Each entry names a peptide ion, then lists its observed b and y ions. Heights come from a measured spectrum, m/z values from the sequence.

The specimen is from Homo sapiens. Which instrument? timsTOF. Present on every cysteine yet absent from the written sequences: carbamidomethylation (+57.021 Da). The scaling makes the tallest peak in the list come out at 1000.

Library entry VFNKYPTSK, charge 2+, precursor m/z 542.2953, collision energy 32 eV
850.446(695) [b7]  837.446(1000) [y7]  723.404(893) [y6]  652.345(626) [b5]
595.309(534) [y5]  489.282(885) [b4]  432.245(557) [y4]  335.193(855) [y3]

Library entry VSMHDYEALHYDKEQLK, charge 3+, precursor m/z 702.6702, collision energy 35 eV
1060.542(414) [y8]  1046.461(221) [b9]  933.377(490) [b8]  923.907(817) [b15²⁺]
923.483(423) [y7]  862.340(87) [b7]  760.420(404) [y6]  645.393(404) [y5]
592.264(1000) [b10²⁺]  570.234(683) [b5]

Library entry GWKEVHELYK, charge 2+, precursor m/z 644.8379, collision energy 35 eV
1045.568(253) [y8]  979.500(886) [b8]  917.473(684) [y7]  788.430(899) [y6]
737.373(342) [b6]  689.362(772) [y5]  600.314(405) [b5]  552.303(835) [y4]
501.246(1000) [b4]  423.260(874) [y3]

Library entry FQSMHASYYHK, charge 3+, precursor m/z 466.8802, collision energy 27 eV
905.426(69) [y7]  789.335(662) [b7]  768.367(454) [y6]  697.330(438) [y5]
631.266(569) [b5]  610.298(208) [y4]  562.253(1000) [y9²⁺]  518.737(238) [y8²⁺]
453.217(785) [y7²⁺]  447.235(708) [y3]  284.172(700) [y2]

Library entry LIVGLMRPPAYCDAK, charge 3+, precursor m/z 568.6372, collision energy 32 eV
921.413(418) [y8]  795.910(527) [y14²⁺]  739.368(1000) [y13²⁺]  689.834(818) [y12²⁺]
656.271(309) [y5]  493.208(545) [y4]  489.302(164) [b9²⁺]  333.177(382) [y3]
218.150(609) [y2]

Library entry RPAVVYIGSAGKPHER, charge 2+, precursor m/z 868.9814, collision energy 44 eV
1199.690(342) [b12]  1071.595(304) [b11]  938.480(1000) [y9]  794.427(987) [y7]
723.390(215) [y6]  666.368(418) [y5]  538.273(684) [y4]